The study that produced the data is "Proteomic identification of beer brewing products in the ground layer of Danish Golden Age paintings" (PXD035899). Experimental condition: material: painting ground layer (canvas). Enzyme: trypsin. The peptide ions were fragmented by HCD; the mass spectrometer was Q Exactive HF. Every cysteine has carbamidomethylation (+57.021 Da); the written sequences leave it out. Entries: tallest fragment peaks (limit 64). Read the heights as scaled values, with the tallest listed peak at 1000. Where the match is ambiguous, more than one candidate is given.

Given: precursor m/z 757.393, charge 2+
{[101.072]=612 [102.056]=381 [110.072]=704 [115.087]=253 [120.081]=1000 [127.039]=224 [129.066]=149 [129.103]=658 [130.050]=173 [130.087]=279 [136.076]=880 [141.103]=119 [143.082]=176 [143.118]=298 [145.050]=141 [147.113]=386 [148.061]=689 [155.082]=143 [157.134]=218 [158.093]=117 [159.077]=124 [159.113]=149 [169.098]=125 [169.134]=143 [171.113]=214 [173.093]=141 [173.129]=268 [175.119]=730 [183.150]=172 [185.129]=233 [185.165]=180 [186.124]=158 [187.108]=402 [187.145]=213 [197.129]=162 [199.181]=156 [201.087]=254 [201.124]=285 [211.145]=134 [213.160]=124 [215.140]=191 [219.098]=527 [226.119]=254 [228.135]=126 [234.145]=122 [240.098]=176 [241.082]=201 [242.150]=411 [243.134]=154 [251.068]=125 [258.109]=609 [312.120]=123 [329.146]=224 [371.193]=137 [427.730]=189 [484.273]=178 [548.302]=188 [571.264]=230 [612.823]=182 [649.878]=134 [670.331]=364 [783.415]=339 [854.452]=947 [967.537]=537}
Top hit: FQSHAVLALQEAAE [0.99]
Molecular formula: C67H104N18O22; Monoisotopic mass: 1512.7573 Da; Matched intensity: 42%; Bond coverage: 9 of 13; Precursor neutral mass: 1512.771 Da
Interpreted peaks:
148.061,y1 +E
219.098,y2 +A
571.264,b5
670.331,b6 +V
783.415,b7 +L
854.452,b8 +A
427.730,b8++
967.537,b9 +L
484.273,b9++
548.302,b10++ +Q
612.823,b11++ +E
130.050,y1-H2O
201.087,y2-H2O
329.146,int(QEA)
371.193,int(LQE)
101.072,Imm-Q
102.056,Imm-E
110.072,Imm-H
120.081,Imm-F